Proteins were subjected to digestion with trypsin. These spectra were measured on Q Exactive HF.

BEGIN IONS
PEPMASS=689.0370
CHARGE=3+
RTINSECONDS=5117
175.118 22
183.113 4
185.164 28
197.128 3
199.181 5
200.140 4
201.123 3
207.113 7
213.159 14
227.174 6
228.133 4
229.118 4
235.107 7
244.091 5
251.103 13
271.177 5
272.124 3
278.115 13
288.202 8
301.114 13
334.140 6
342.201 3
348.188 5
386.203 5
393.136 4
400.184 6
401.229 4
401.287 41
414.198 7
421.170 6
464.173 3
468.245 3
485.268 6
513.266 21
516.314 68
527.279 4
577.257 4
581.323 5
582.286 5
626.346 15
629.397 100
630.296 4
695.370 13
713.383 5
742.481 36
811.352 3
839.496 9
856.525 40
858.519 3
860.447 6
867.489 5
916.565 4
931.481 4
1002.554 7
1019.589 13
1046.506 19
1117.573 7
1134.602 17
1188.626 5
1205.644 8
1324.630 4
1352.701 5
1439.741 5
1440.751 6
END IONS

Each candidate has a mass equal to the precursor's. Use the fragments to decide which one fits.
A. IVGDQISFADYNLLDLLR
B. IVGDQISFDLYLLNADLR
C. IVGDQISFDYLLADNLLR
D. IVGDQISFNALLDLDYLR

A - IVGDQISFADYNLLDLLR.

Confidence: 0.99
Assigned peaks: 175.118: y1, 288.202: y2, 401.287: y3, 516.314: y4, 629.397: y5, 742.481: y6, 856.525: y7, 1019.589: y8, 1134.602: y9, 1205.644: y10, 1352.701: y11, 1439.741: y12, 213.159: b2, 513.266: b5, 626.346: b6, 713.383: b7, 860.447: b8, 931.481: b9, 1046.506: b10, 271.177: y2-NH3, 839.496: y7-NH3, 1002.554: y8-NH3, 1117.573: y9-NH3, 1188.626: y10-NH3, 695.370: b7-H2O, 185.164: a2, 485.268: a5, 183.113: int IS-H2O, 199.181: int LL-CO, 200.140: int NL-CO, 201.123: int IS, 207.113: int SF-CO, 227.174: int LL, 228.133: int NL, 229.118: int LD, 235.107: int SF, 244.091: int DQ, 272.124: int VGD, 278.115: int YN, 301.114: int GDQ, 334.140: int FAD, 342.201: int LLD, 348.188: int ISF, 393.136: int DYN, 400.184: int VGDQ, 414.198: int GDQI, 421.170: int SFAD, 464.173: int ADYN, 1440.751: y12 M+1